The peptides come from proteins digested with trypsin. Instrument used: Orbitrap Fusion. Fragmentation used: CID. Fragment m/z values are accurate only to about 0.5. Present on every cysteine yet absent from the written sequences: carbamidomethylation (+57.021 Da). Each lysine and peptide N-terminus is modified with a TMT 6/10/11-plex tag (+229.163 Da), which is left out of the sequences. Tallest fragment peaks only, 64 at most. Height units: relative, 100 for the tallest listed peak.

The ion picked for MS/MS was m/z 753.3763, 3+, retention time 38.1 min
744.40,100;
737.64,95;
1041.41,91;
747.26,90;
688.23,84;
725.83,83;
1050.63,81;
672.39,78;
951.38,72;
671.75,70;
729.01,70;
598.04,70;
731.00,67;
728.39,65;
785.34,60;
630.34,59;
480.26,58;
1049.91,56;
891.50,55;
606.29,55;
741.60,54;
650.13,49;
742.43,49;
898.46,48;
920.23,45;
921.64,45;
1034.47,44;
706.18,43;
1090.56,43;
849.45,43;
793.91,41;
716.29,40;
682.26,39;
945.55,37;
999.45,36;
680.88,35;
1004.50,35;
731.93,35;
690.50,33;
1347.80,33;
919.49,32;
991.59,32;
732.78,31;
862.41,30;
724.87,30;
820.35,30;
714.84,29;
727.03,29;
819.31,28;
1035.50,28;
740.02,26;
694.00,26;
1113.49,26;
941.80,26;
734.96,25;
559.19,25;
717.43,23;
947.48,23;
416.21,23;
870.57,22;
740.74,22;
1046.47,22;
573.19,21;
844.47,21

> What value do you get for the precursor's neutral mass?
With 1.00728 as the proton mass, (m/z − 1.00728) × 3 = 2257.107 Da.

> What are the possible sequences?
EGYHQDWNTLIYNYGR (secure, 99%)

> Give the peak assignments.
y5 672.39 | y6 785.34 | y7 898.46 | y8 999.45 | y9 1113.49 | y10^2 650.13 | b2 416.21 | b4 716.29 | b5 844.47 | b6^2 480.26 | b7^2 573.19 | b8^2 630.34 | b9^2 680.88 | b10^2 737.64 | b11^2 793.91 | b4 isotope 717.43